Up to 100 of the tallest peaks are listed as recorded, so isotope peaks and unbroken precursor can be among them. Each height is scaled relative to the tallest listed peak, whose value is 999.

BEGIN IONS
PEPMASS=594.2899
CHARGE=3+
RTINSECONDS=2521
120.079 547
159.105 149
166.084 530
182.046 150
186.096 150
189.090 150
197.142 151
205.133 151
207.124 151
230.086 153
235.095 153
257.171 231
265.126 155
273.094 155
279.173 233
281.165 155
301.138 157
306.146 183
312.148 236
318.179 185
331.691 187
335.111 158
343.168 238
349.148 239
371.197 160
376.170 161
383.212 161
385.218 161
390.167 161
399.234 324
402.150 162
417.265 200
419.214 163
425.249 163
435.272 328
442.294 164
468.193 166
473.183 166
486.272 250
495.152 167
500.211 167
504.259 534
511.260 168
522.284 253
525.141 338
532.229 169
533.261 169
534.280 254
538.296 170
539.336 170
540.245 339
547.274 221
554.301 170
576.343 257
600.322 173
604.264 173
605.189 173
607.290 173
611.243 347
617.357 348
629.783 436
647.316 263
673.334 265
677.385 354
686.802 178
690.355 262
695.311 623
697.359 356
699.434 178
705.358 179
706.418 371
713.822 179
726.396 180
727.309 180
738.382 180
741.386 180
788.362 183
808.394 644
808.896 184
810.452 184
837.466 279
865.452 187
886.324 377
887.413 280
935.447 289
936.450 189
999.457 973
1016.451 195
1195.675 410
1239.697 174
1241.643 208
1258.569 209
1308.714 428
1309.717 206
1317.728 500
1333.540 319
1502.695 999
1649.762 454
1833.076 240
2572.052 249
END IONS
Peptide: DM[Oxidation]PHNQFIKMMIIF
Confidence in the match: 95%
Modified residues: oxidation on M2 | Calculated mass: 1779.8510 Da | Explained intensity: 28% | Bonds covered: 7 of 13 | Protein: Lysosomal-associated transmembrane protein 5 (LAPTM5, Q13571) | Location: 178-191 | Order not fixed by the main ion series: D1-N5, Q6-F7, K9-M10
Fragment annotation: 120.079 (immonium F), 166.084 (y1), 279.173 (y2), 376.170 (int. MMI), 383.212 (y6-NH3++), 500.211 (b8++), 611.243 (b5), 629.783 (b10++), 686.802 (b11-NH3++), 695.311 (b11++), 808.394 (b13++), 808.896 (b13++ M+1), 886.324 (b7), 935.447 (b8-CH4SO), 936.450 (b8-CH4SO M+1), 999.457 (b8), 1258.569 (b10), 1502.695 (b12)

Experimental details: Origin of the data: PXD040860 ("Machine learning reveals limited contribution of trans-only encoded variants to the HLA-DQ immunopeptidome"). The analysed material came from Homo sapiens. Conditions of this sample: run type: fraction series; strain: IHW09013; material: HLA-homozygous B lymphoblastoid cells; medium: RPMI with 15% fetal bovine serum and sodium pyruvate; extract: HLA-DQ-bound peptides (SPVL3 antibody affinity eluate); fraction: RP-HPLC fraction 28. Protease digestion: not performed. The instrument used was TripleTOF 5600.